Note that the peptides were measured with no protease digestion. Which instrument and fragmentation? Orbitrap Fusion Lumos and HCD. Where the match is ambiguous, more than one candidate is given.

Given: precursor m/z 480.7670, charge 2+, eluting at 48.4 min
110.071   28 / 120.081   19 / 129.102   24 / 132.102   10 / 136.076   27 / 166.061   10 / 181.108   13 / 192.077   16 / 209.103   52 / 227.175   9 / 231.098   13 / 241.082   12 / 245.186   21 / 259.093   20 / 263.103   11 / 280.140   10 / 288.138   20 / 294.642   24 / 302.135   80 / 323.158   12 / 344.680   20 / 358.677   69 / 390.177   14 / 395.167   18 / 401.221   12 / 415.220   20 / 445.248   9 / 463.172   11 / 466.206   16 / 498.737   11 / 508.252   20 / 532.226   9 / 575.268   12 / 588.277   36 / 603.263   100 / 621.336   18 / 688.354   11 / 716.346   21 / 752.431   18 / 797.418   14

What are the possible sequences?
AHAGEHLLL 99%

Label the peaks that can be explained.
110.071 imm(H)
132.102 y1
181.108 a2
209.103 b2
227.175 y2-18
245.186 y2
280.140 b3
302.135 b6^2+
358.677 b7^2+
395.167 HAGE internal
415.220 b8^2+
445.248 y8^2+
466.206 b5
575.268 a6
603.263 b6
688.354 a7
716.346 b7
752.431 y7